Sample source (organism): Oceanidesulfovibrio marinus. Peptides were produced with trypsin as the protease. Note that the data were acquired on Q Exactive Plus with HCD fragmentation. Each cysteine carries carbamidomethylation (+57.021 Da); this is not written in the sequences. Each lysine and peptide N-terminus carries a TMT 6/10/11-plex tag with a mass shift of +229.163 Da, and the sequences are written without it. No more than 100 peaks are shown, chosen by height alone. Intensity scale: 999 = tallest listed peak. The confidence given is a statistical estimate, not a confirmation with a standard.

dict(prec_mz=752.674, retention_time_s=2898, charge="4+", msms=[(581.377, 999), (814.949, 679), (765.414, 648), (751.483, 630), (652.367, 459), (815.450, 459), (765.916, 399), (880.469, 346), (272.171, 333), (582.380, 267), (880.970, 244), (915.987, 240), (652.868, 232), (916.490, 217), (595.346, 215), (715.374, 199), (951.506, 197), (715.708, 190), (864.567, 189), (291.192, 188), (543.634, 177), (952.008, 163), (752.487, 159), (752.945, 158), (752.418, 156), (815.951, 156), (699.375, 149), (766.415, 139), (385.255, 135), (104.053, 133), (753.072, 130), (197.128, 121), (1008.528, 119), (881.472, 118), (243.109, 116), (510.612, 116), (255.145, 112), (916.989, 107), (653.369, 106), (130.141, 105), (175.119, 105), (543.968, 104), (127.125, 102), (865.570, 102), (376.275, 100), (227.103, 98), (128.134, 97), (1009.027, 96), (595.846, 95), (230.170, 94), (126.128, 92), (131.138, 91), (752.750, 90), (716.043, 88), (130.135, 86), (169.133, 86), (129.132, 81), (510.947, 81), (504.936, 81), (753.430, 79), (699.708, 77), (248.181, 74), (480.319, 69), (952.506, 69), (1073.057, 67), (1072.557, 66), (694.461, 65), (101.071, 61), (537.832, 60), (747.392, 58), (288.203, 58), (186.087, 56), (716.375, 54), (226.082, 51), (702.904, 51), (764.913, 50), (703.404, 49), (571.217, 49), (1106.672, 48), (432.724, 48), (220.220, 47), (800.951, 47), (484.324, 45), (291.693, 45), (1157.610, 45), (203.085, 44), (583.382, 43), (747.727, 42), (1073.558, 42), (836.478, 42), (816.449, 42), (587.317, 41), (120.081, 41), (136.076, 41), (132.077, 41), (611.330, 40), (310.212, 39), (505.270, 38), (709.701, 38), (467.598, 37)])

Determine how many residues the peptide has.
24 residues.

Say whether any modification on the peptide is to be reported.
No, nothing to report.

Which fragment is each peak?
101.07 [Imm-Q], 104.05 [Imm-M], 126.13 [reporter ion], 127.13 [reporter ion], 128.13 [reporter ion], 129.13 [reporter ion], 130.14 [reporter ion], 130.14 [reporter ion], 131.14 [reporter ion], 169.13 [int. PV-28], 175.12 [y1], 186.09 [int. AN], 197.13 [int. PV], 203.09 [int. MA], 227.10 [int. PE], 230.17 [cleaved tag], 243.11 [int. NQ], 255.15 [y2-17], 272.17 [y2], 291.19 [y5^2], 291.69 [y5^2 isotope], 310.21 [int. IPV], 385.26 [y3], 480.32 [b5^2], 484.32 [y4], 537.83 [b6^2], 581.38 [y5], 582.38 [y5 isotope], 583.38 [y5 2nd isotope], 595.35 [b7^2], 595.85 [b7^2 isotope], 652.37 [b8^2], 652.87 [b8^2 isotope], 653.37 [b8^2 2nd isotope], 694.46 [y6], 765.41 [b10^2], 765.92 [b10^2 isotope], 766.42 [b10^2 2nd isotope], 814.95 [b11^2], 815.45 [b11^2 isotope], 815.95 [b11^2 2nd isotope], 816.45 [b11^2 3rd isotope], 864.57 [y8], 865.57 [y8 isotope], 880.47 [b12^2], 880.97 [b12^2 isotope], 881.47 [b12^2 2nd isotope], 915.99 [b13^2], 916.49 [b13^2 isotope], 916.99 [b13^2 2nd isotope], 951.51 [b14^2], 952.01 [b14^2 isotope], 952.51 [b14^2 2nd isotope], 1008.53 [b15^2], 1009.03 [b15^2 isotope], 1072.56 [b16^2], 1073.06 [b16^2 isotope], 1073.56 [b16^2 2nd isotope], 1106.67 [y10], 1157.61 [b18^2]

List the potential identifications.
STAIKDDNPEVMAANQLGIPVIPR (0.99)

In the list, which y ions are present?
y1, y2, y3, y4, y5, y6, y8 and y10.